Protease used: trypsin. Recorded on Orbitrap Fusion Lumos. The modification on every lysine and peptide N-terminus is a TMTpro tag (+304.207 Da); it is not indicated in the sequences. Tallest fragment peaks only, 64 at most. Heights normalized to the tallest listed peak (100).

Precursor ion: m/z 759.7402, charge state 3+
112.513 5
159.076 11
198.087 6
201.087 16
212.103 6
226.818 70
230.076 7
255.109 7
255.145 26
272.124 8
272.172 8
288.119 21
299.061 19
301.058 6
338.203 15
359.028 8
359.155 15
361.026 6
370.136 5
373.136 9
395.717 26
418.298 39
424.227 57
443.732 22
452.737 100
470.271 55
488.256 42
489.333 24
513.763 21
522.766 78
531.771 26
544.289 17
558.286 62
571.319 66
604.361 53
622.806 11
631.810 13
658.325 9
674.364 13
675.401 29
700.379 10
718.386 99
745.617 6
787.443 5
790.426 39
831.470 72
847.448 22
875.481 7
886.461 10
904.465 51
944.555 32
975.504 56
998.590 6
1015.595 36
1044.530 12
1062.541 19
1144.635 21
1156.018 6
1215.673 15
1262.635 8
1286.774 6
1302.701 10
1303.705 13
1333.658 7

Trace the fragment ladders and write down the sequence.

The neutral mass is 2276.199 Da for the 3+ precursor at m/z 759.7402.

y series, C-terminal end first, starting from the mass of water plus a proton (19.018):
y2 272.172: +253.154 = a gap (could be P + R, in either order)
y4 470.271: +198.099 = a gap (could be P + T, in either order)
y5 571.319: +101.048 = T
y6 718.386: +147.067 = F
y7 831.470: +113.084 = L/I
y8 944.555: +113.085 = L/I
y9 1015.595: +71.040 = A
y10 1144.635: +129.040 = E
y11 1215.673: +71.038 = A
y12 1302.701: +87.028 = S
Whole peptide (MH+) minus the last y ion: 974.51 = a gap of unknown composition

Starting from a proton (1.007), the b series reads from the N-terminus:
b1 418.298: +417.291 = L/I with the terminal +304.21
b2 489.333: +71.035 = A
b3 604.361: +115.028 = D
b4 675.401: +71.040 = A
b5 790.426: +115.025 = D
b6 847.448: +57.022 = G
b7 904.465: +57.017 = G
b8 975.504: +71.039 = A
b9 1062.541: +87.037 = S
b? 1333.658: +271.117 = a gap (could be D + R, in either order)

That gives LADADGGASAEALLFT[198.099][253.154]; these steps do not settle the rest. L is written for L/I.

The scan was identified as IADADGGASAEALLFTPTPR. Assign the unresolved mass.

Gap 198.099 -> PT (198.100)
Gap 253.154 -> PR (253.154)
Total: 2276.197 Da calculated, 2276.199 Da from the precursor.

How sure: firm
Explained peaks:
  159.076 int. AS
  201.087 int. AE
  230.076 int. DGG
  255.145 y(2)-NH3
  272.124 int. AEA
  272.172 y(2)
  288.119 int. SAE
  359.155 int. ASAE
  373.136 int. ADAD
  418.298 b(1)
  470.271 y(4)
  489.333 b(2)
  571.319 y(5)
  604.361 b(3)
  675.401 b(4)
  700.379 y(6)-H2O
  718.386 y(6)
  790.426 b(5)
  831.470 y(7)
  847.448 b(6)
  886.461 b(7)-H2O
  904.465 b(7)
  944.555 y(8)
  975.504 b(8)
  1015.595 y(9)
  1044.530 b(9)-H2O
  1062.541 b(9)
  1144.635 y(10)
  1215.673 y(11)
  1302.701 y(12)
  1303.705 y(12) M+1
  1333.658 b(12)